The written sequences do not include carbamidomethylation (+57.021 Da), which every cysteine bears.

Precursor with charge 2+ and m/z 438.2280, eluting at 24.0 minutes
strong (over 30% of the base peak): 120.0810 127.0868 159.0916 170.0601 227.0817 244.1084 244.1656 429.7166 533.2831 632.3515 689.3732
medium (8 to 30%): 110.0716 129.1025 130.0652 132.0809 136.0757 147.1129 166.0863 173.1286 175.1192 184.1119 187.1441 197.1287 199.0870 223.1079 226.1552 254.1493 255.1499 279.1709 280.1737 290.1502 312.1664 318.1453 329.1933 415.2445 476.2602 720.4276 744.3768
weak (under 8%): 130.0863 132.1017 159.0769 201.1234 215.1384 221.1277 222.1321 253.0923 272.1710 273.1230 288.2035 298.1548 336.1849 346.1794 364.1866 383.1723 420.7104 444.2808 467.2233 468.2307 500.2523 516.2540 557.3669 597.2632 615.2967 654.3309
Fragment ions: 120.0810 (imm(F)), 159.0916 (imm(W)), 175.1192 (y1), 244.1084 (b2), 272.1710 (y2), 312.1664 (y3-NH3), 329.1933 (y3), 429.7166 (precursor-NH3^2+), 476.2602 (y4), 516.2540 (y5-NH3), 533.2831 (y5), 632.3515 (y6), 689.3732 (y7)
Proposed sequence: WGVGFGPR
Confidence: very high
Alternatives: nothing close
Modifications: none
Calculated mass: 874.4450 Da
Bonds covered: 7 of 7
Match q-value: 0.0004
Protein: Protein NRD1 (NRD1, P53617)
Taxon: Saccharomyces cerevisiae
Measured neutral mass: 874.441 Da
Order not shown by the fragments: none

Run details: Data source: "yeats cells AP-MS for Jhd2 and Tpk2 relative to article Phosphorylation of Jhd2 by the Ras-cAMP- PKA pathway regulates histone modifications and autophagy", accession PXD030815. Sample organism: Saccharomyces cerevisiae. The study asks how glucose availability, via the Ras-cAMP-PKA pathway, regulates histone H3K4 trimethylation through phosphorylation of the demethylase Jhd2 by the PKA subunit Tpk2. Affinity purification-mass spectrometry of tagged Jhd2 and Tpk2 from yeast was used to find interacting proteins and to map Jhd2 phosphorylation sites (S321, S340). Conditions of this sample: material: affinity-purified protein complexes from cell lysate; medium: YPD rich medium; time: grown to OD600 1.0; extract: anti-FLAG or IgG bead affinity purification, on-bead trypsin digest. Proteins were digested with trypsin. The instrument was Q Exactive HF, and the fragmentation method was HCD.